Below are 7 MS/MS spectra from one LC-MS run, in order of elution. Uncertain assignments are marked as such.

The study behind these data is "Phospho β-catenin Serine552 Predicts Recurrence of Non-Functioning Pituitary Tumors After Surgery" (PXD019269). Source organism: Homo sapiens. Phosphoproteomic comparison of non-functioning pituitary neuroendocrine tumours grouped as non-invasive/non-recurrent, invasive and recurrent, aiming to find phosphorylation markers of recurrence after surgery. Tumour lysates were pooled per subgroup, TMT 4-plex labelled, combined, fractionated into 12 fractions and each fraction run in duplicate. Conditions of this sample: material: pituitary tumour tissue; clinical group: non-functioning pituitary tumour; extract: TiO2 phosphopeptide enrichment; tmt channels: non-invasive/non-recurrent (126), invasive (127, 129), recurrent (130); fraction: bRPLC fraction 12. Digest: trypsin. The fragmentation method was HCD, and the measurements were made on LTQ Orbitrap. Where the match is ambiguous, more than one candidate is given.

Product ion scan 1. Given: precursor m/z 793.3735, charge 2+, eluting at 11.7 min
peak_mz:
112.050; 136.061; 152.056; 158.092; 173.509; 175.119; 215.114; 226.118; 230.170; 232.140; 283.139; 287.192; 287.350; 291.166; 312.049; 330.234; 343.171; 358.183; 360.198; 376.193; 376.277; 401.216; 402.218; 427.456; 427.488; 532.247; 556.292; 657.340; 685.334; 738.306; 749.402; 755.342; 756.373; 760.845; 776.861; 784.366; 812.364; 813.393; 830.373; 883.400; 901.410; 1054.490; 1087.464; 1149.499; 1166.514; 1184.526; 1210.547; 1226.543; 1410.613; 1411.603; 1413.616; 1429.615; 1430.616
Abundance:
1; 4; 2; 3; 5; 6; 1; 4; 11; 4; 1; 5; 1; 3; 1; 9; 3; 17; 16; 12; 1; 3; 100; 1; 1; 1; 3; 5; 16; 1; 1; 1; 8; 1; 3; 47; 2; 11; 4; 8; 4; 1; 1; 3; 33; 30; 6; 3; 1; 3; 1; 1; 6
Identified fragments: [(175.119, "y(1)+ +R"), (232.140, "y(2)+ +G"), (360.198, "y(3)+ +Q"), (532.247, "y(5)+ +GD"), (830.373, "y(8)+ +GP[+15.9949]Q"), (901.410, "y(9)+ +A"), (1087.464, "y(11)+ +GE"), (1184.526, "y(12)+ +P"), (287.192, "b(1)+ +[+229.1629]-G"), (402.218, "b(2)+ +D"), (556.292, "b(4)+ +PG"), (685.334, "b(5)+ +E"), (756.373, "b(6)+ +A"), (813.393, "b(7)+ +G"), (1054.490, "b(9)+ +P[+15.9949]Q"), (1226.543, "b(11)+ +GD"), (158.092, "y(1)-NH3+"), (215.114, "y(2)-NH3+"), (343.171, "y(3)-NH3+"), (755.342, "y(7)-H2O+"), (812.364, "y(8)-H2O+"), (883.400, "y(9)-H2O+"), (1166.514, "y(12)-H2O+"), (657.340, "a(5)+"), (784.366, "p-H2O++"), (230.170, "tag ion")]
Peptide: [+229.1629]-GDPGEAGP[+15.9949]QGDQGR
Confidence: 75%

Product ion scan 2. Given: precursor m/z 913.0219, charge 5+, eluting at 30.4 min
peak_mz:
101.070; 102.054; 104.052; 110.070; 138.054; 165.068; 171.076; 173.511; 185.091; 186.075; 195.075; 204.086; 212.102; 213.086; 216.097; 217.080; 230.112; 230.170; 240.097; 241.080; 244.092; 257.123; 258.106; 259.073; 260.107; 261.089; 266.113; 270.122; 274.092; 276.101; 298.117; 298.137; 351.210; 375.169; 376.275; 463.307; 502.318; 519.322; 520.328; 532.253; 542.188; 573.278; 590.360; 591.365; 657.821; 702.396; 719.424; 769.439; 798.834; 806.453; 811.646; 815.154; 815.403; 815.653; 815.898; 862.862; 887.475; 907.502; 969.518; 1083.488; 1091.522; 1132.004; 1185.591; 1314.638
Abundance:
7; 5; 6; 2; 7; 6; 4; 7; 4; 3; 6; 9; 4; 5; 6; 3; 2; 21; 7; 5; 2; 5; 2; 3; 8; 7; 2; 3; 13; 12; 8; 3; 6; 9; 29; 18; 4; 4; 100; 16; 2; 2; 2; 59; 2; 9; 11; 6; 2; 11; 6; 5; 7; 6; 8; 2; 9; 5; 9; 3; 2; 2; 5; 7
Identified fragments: [(376.275, "y(1)+ +K[+229.1629]"), (463.307, "y(2)+ +S"), (520.328, "y(3)+ +G"), (591.365, "y(4)+ +A"), (719.424, "y(5)+ +Q"), (806.453, "y(6)+ +S"), (907.502, "y(7)+ +T"), (276.101, "b(2)+ +M[+15.9949]Q"), (375.169, "b(3)+ +V"), (502.318, "y(3)-H2O+"), (702.396, "y(5)-NH3+"), (351.210, "y(5)-H2O++"), (212.102, "b(2)-CH4SO+"), (259.073, "b(2)-NH3+"), (216.097, "internal-SQ"), (217.080, "internal-ES"), (230.112, "internal-QT"), (240.097, "internal-QE-H2O"), (244.092, "internal-DQ"), (257.123, "internal-QQ"), (258.106, "internal-QE"), (261.089, "internal-EM"), (298.137, "internal-PAE"), (769.439, "internal-PAENK[+229.1629]"), (101.070, "imm. Q"), (102.054, "imm. E"), (104.052, "imm. M"), (110.070, "imm. H"), (230.170, "tag ion")]
Peptide: M[+15.9949]QVDQEEPHVEEQQQQTPAENK[+229.1629]AESEEMETSQAGSK[+229.1629]
Confidence: 85%
Modified residues: oxidation on M1, a TMT 6/10/11-plex tag on K22 and a TMT 6/10/11-plex tag on K36; Formula: C180[13C]8H300N50[15N]2O75S2; Calculated monoisotopic mass: 4560.0910 Da

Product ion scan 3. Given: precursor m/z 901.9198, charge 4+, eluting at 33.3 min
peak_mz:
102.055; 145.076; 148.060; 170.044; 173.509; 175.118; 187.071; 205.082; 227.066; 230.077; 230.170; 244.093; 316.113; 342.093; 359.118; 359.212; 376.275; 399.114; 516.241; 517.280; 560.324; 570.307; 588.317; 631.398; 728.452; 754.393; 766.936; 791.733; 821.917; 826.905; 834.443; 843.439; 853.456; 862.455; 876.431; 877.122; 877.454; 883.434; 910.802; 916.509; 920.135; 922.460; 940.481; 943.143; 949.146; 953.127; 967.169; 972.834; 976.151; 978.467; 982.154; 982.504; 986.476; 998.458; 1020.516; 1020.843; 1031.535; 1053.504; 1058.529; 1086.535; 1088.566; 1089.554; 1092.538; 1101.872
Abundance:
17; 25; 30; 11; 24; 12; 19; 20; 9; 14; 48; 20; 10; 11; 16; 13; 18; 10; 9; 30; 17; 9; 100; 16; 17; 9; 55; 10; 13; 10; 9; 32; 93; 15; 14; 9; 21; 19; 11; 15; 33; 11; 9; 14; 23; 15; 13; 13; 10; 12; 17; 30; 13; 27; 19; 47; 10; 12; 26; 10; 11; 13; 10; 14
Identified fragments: [(148.060, "y(1)+ +E"), (205.082, "y(2)+ +G"), (359.212, "b(1)+ +[+229.1629]-E"), (517.280, "b(3)+ +GT"), (588.317, "b(4)+ +A"), (187.071, "y(2)-H2O+"), (316.113, "y(3)-H2O+"), (570.307, "b(4)-H2O+"), (754.393, "b(6)-H2O+"), (883.434, "b(7)-H2O+"), (998.458, "b(8)-H2O+"), (821.917, "b(12)-H2O++"), (986.476, "b(15)-H2O++"), (560.324, "a(4)+"), (359.118, "internal-DNE"), (102.055, "imm. E"), (230.170, "tag ion")]
Peptide: [+229.1629]-EGTAPSEN[+0.9840]GETK[+229.1629]AEEAQK[+229.1629]T[+79.9663]ESVDNEGE
Confidence: 50%
Other candidates: [+229.1629]-EGTAPSENGETK[+229.1629]AEEAQK[+229.1629]T[+79.9663]ESVDN[+0.9840]EGE, 5%

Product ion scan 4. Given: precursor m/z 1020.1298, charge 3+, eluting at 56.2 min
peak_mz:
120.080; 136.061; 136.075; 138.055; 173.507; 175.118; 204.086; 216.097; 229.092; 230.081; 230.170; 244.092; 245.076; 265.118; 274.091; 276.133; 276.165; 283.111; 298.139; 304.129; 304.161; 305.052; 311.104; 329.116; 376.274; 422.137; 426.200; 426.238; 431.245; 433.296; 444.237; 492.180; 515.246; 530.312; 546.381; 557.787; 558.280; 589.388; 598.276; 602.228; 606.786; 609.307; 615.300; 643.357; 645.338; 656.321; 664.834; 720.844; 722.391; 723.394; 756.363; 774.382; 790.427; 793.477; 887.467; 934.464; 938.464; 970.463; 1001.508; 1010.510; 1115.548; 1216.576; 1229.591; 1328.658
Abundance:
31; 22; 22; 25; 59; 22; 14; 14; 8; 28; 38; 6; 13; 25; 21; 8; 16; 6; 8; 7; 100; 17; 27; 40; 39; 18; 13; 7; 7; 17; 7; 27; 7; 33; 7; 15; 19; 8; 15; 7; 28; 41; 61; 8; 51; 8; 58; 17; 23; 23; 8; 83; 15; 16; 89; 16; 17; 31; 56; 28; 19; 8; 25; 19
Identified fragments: [(329.116, "y(2)+ +M[+15.9949]Y"), (492.180, "y(3)+ +Y"), (431.245, "b(2)+ +[+229.1629]-NS"), (530.312, "b(3)+ +V"), (645.338, "b(4)+ +D"), (774.382, "b(5)+ +E"), (887.467, "b(6)+ +L"), (1001.508, "b(7)+ +N"), (1115.548, "b(8)+ +N"), (1229.591, "b(9)+ +N"), (1328.658, "b(10)+ +V"), (265.118, "y(2)-CH4SO+"), (311.104, "y(2)-H2O+"), (602.228, "y(4)-H2O+"), (756.363, "b(5)-H2O+"), (120.080, "imm. F"), (136.075, "imm. Y"), (230.170, "tag ion")]
Peptide: [+229.1629]-NSVDELNNNVEAVSQTSSSSFQYM[+15.9949]Y
Confidence: 90%
Modified residues: a TMT 6/10/11-plex tag on the N-terminus and oxidation on M24; Formula: C126[13C]4H197N32[15N]O50S; Calculated monoisotopic mass: 3057.3712 Da; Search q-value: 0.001; Specificity: one end was not made by the enzyme

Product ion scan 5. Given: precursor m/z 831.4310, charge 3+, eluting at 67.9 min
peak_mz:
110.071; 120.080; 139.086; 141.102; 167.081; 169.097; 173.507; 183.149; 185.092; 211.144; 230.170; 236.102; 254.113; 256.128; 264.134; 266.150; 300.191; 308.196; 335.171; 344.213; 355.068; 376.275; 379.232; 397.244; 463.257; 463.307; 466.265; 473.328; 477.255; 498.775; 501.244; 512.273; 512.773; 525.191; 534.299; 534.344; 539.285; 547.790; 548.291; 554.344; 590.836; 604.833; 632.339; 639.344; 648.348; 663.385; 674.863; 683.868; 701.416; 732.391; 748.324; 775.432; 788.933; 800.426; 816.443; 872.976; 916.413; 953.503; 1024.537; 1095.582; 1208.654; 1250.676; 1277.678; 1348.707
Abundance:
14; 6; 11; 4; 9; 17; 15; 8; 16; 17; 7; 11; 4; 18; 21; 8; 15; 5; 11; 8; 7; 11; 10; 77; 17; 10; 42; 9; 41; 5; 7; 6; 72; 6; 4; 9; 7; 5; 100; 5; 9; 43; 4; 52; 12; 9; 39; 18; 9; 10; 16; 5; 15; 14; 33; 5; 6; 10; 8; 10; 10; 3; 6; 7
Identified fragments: [(300.191, "y(3)+ +PAL"), (397.244, "y(4)+ +P"), (748.324, "y(7)+ +PSS[+79.9663]"), (916.413, "y(9)+ +PA"), (344.213, "b(1)+ +[+229.1629]-N"), (554.344, "b(3)+ +PL"), (701.416, "b(4)+ +F"), (816.443, "b(5)+ +D"), (953.503, "b(6)+ +H"), (477.255, "b(6)++"), (1024.537, "b(7)+ +A"), (512.773, "b(7)++"), (1095.582, "b(8)+ +A"), (548.291, "b(8)++"), (1208.654, "b(9)+ +L"), (604.833, "b(9)++"), (648.348, "b(10)++ +S"), (683.868, "b(11)++ +A"), (732.391, "b(12)++ +P"), (788.933, "b(13)++ +L"), (872.976, "b(15)++ +PA"), (379.232, "y(4)-H2O+"), (466.265, "y(5)-H3PO4+"), (539.285, "b(8)-H2O++"), (1277.678, "b(10)-H2O+"), (639.344, "b(10)-H2O++"), (1348.707, "b(11)-H2O+"), (674.863, "b(11)-H2O++"), (141.102, "internal-AP-CO"), (167.081, "internal-PS-H2O"), (169.097, "internal-AP"), (183.149, "internal-PL-CO"), (185.092, "internal-PS"), (211.144, "internal-PL"), (256.128, "internal-SAP"), (266.150, "internal-PAP"), (308.196, "internal-PLP"), (110.071, "imm. H"), (120.080, "imm. F"), (230.170, "tag ion")]
Peptide: [+229.1629]-NPLFDHAALSAPLPAPSS[+79.9663]PPAL
Confidence: 95%
Other candidates: [+229.1629]-NPLFDHAALSAPLPAPS[+79.9663]SPPAL, 5%
The doubt is over which residue is modified.
Modified residues: a TMT 6/10/11-plex tag on the N-terminus and phosphorylation on S18; Formula: C109[13C]4H176N26[15N]O34P; Calculated monoisotopic mass: 2491.2715 Da; Specificity: one end was not made by the enzyme

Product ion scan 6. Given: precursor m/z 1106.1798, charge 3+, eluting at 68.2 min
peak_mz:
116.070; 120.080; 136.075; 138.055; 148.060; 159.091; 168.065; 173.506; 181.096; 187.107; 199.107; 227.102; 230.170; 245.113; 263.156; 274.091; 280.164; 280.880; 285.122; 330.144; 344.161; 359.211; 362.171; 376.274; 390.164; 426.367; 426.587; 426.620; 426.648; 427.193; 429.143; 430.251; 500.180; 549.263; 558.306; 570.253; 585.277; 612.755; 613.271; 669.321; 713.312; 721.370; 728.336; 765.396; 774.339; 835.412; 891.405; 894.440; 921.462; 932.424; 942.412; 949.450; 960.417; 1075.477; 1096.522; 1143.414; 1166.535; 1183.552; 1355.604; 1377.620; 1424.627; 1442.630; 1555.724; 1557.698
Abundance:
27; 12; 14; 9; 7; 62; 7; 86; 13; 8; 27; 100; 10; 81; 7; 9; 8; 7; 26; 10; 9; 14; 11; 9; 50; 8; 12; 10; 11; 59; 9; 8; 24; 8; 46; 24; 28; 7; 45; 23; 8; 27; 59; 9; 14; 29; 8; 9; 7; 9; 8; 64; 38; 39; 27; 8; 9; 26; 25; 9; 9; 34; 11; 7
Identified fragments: [(116.070, "y(1)+ +P"), (728.336, "y(7)+"), (891.405, "y(8)+ +Y"), (1075.477, "y(10)+ +PS"), (359.211, "b(1)+ +[+229.1629]-E"), (430.251, "b(2)+ +A"), (558.306, "b(3)+ +Q"), (721.370, "b(4)+ +Y"), (835.412, "b(5)+ +N"), (949.450, "b(6)+ +N"), (1096.522, "b(7)+ +F"), (1183.552, "b(8)+ +S"), (1355.604, "b(10)+ +GN[+0.9840]"), (1442.630, "b(11)+ +S"), (1555.724, "b(12)+ +L"), (613.271, "y(6)-H2O+"), (960.417, "y(9)-H2O+"), (932.424, "b(6)-NH3+"), (1166.535, "b(8)-NH3+"), (1424.627, "b(11)-H2O+"), (921.462, "a(6)+"), (181.096, "internal-PT-H2O"), (199.107, "internal-PT"), (227.102, "internal-PE"), (344.161, "internal-YPT-H2O"), (362.171, "internal-YPT"), (390.164, "internal-PEY"), (427.193, "internal-PGSGQ"), (120.080, "imm. F"), (136.075, "imm. Y"), (159.091, "imm. W"), (230.170, "tag ion")]
Peptide: [+229.1629]-EAQYNNFSGN[+0.9840]SLPEYPTVPSYPGSGQWP
Confidence: 98%
Modified residues: a TMT 6/10/11-plex tag on the N-terminus and deamidation on N10; Formula: C148[13C]4H211N34[15N]O49; Calculated monoisotopic mass: 3315.5199 Da; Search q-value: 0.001

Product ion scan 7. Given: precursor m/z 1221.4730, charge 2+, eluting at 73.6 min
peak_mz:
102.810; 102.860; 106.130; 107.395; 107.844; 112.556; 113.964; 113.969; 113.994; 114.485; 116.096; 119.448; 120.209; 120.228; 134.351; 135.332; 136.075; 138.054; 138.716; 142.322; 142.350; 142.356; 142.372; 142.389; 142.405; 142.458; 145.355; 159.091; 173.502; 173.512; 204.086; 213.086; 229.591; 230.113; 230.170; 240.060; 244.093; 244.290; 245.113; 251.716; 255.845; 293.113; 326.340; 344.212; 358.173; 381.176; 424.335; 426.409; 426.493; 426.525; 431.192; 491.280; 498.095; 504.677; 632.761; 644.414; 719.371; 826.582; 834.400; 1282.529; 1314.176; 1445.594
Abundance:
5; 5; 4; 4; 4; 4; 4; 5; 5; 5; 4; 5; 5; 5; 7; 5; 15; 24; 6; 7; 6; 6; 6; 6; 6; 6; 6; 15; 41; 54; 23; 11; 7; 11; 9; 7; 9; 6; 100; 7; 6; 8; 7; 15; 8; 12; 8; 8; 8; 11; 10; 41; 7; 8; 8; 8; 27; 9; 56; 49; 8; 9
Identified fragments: [(245.113, "y(2)+ +PE"), (431.192, "y(3)+ +W"), (344.212, "b(1)+ +[+229.1629]-N"), (491.280, "b(2)+ +F"), (719.371, "b(4)+ +PM"), (834.400, "b(5)+ +D"), (1282.529, "b(9)+"), (1445.594, "b(10)+ +Y"), (293.113, "internal-YE"), (136.075, "imm. Y"), (159.091, "imm. W"), (230.170, "tag ion")]
Peptide: [+229.1629]-NFPMDMSDDYET[+79.9663]QQWPE
Confidence: 95%
Modified residues: a TMT 6/10/11-plex tag on the N-terminus and phosphorylation on T12; Formula: C100[13C]4H146N22[15N]O39PS2; Calculated monoisotopic mass: 2440.9432 Da; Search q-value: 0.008; Specificity: one end was not made by the enzyme